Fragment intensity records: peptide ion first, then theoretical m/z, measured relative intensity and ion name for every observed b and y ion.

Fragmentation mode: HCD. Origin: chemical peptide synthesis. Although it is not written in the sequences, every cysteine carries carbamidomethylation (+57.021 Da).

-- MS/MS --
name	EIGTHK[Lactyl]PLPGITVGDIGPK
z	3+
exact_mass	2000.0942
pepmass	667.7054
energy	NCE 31
m/z | I(rel) (%) | annotation
----- | ----- | -----
786.436 | 100.0 | y8
1053.594 | 75.1 | y11
948.515 | 74.4 | b8
586.320 | 74.3 | y6
147.113 | 64.3 | y1
414.271 | 57.7 | y4
685.388 | 54.3 | y7
527.301 | 47.9 | y11²⁺
243.134 | 38.5 | b2
450.263 | 34.5 | y9²⁺
835.431 | 30.7 | b7
301.187 | 30.1 | y3
956.541 | 28.3 | y10
418.219 | 25.5 | b7²⁺
523.287 | 25.5 | b9²⁺
738.378 | 22.5 | b6
1102.589 | 21.0 | b10
244.166 | 19.2 | y2
899.520 | 17.9 | y9
369.693 | 17.4 | b6²⁺
551.798 | 14.2 | b10²⁺
608.340 | 12.2 | b11²⁺
658.864 | 11.7 | b12²⁺
343.198 | 11.1 | y7²⁺
1045.568 | 4.5 | b9
474.761 | 4.5 | b8²⁺
300.155 | 4.1 | b3
632.369 | 3.0 | y13²⁺

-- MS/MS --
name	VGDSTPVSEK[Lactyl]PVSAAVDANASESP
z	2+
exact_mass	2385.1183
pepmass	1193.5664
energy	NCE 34
m/z | I(rel) (%) | annotation
----- | ----- | -----
203.103 | 100.0 | y2
272.124 | 56.7 | b3
460.204 | 55.6 | b5
116.071 | 53.2 | y1
1072.516 | 52.1 | b10
872.400 | 44.4 | b9

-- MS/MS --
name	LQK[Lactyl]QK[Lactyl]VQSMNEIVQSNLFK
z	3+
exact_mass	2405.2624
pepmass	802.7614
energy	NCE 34
m/z | I(rel) (%) | annotation
----- | ----- | -----
835.467 | 100.0 | y7
736.399 | 50.7 | y6
608.340 | 44.0 | y5
147.113 | 38.3 | y1
948.551 | 36.8 | y8
770.441 | 35.6 | b5
242.150 | 35.4 | b2
442.266 | 34.6 | b3
869.509 | 31.2 | b6
1191.637 | 29.6 | y10
294.181 | 24.5 | y2
570.325 | 21.0 | b4
1077.594 | 20.5 | y9
385.724 | 17.7 | b5²⁺
407.265 | 13.0 | y3
1409.709 | 13.0 | y12
729.867 | 11.0 | b11²⁺
542.803 | 11.0 | b8²⁺
997.568 | 9.1 | b7
521.308 | 8.9 | y4
435.258 | 6.6 | b6²⁺
1084.600 | 6.1 | b8

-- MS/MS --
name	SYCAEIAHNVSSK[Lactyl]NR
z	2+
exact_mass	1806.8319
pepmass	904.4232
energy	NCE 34
m/z | I(rel) (%) | annotation
----- | ----- | -----
1084.549 | 100.0 | y9
1013.512 | 75.7 | y8
876.453 | 51.1 | y7
1197.633 | 38.2 | y10
663.342 | 31.7 | y5
1326.676 | 26.0 | y11
1397.713 | 23.8 | y12
762.410 | 20.2 | y6
175.119 | 17.9 | y1
576.310 | 12.8 | y4
507.260 | 11.2 | y8²⁺
699.360 | 9.5 | y12²⁺
542.778 | 7.2 | y9²⁺
251.103 | 6.7 | b2
663.842 | 5.5 | y11²⁺
289.162 | 4.4 | y2
489.278 | 4.3 | y3
599.320 | 3.7 | y10²⁺

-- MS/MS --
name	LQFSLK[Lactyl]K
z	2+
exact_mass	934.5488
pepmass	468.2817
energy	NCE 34
m/z | I(rel) (%) | annotation
----- | ----- | -----
694.413 | 100.0 | y5
347.229 | 82.7 | y2
242.150 | 45.3 | b2
547.345 | 45.3 | y4
460.313 | 27.3 | y3
147.113 | 11.6 | y1
822.472 | 10.6 | y6
389.218 | 2.9 | b3
476.250 | 2.4 | b4
274.176 | 1.3 | y4²⁺
347.710 | 1.1 | y5²⁺

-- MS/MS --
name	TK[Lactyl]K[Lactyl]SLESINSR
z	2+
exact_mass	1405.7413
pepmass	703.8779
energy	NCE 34
m/z | I(rel) (%) | annotation
----- | ----- | -----
1105.585 | 100.0 | y9
905.469 | 96.5 | y8
302.171 | 35.0 | b2
576.310 | 26.7 | y5
705.353 | 23.7 | y6
818.437 | 23.2 | y7
502.287 | 18.3 | b3
175.119 | 10.8 | y1
376.194 | 8.0 | y3
489.278 | 5.7 | y4
262.151 | 3.3 | y2
589.319 | 2.7 | b4
653.354 | 2.4 | y10²⁺
553.296 | 2.0 | y9²⁺
1305.701 | 1.3 | y10